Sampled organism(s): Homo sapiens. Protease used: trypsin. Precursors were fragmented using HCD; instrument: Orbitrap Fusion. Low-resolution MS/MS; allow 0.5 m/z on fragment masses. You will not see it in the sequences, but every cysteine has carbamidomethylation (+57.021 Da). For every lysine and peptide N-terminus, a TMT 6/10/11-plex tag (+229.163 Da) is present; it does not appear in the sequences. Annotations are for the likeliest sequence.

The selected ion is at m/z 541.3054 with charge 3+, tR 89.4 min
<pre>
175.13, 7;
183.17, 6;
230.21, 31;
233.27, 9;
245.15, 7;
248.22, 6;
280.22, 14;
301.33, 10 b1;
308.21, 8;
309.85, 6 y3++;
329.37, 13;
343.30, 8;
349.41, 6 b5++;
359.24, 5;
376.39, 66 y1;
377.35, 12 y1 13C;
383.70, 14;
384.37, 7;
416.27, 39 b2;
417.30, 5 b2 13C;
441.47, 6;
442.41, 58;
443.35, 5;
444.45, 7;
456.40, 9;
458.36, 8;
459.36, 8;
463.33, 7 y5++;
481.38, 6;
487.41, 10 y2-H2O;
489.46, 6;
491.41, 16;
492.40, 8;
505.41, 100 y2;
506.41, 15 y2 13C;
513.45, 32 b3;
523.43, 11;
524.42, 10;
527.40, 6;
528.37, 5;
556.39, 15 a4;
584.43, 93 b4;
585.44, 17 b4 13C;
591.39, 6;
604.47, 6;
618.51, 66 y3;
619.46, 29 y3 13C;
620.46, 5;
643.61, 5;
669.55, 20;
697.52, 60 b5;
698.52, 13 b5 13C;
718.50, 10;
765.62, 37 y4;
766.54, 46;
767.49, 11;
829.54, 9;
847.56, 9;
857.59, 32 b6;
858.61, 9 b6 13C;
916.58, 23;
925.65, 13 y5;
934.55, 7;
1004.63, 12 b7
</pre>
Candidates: {"ADPALCFLEK": "secure"}
Monoisotopic mass: 1620.8951 Da
Precursor mass error: -0.5 ppm
Share of listed intensity explained: 60%
Precursor neutral mass: 1620.894 Da
Residues the ladder does not order: none